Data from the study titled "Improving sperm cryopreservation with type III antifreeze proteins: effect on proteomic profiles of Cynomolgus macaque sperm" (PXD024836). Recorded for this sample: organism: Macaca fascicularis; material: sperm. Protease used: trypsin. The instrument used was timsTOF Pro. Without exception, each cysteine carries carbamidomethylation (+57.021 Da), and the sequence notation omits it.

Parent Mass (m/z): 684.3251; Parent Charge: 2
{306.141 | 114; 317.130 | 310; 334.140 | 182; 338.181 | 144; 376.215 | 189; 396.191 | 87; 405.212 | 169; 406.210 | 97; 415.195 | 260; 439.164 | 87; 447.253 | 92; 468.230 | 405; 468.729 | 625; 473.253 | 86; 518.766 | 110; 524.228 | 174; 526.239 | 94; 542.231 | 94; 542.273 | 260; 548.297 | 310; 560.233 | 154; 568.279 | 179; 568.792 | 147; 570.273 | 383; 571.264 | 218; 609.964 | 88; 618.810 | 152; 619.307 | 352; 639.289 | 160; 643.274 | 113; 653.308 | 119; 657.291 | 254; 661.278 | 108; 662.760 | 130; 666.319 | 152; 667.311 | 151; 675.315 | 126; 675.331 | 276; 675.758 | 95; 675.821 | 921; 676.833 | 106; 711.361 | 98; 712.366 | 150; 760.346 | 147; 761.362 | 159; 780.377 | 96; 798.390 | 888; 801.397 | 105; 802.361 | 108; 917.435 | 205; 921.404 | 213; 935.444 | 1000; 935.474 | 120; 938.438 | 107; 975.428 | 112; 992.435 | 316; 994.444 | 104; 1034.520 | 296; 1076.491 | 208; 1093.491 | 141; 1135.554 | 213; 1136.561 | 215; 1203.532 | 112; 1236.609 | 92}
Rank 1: MTTVHSYTATQK (firm, 99%)
Molecular formula: C58H94N16O20S
Monoisotopic mass: 1366.6551 Da
Bond coverage: 10 of 11
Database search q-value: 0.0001
Measured neutral mass: 1366.636 Da
Residues whose order the peaks leave open: Q11-K12
Identified fragments: y8 (935.444), precursor-NH3++ (675.821), y7 (798.390), y8++ (468.230), b5 (570.273), b9 (992.435), y5 (548.297), y9 (1034.520), precursor-H2O++ (675.331), b4-H2O (415.195), a5 (542.273), b6 (657.291), y10 iso1 (1136.561), b8 (921.404), y10 (1135.554), y8-H2O (917.435), y3 (376.215), b3 (334.140), y10++ (568.279), b6-H2O (639.289), y11++ (618.810), int(TVH) (338.181), b10 (1093.491), a3 (306.141), b11-H2O (1203.532), b7-H2O (802.361), y6 (711.361), y7-H2O (780.377), y4 (447.253), y11 (1236.609)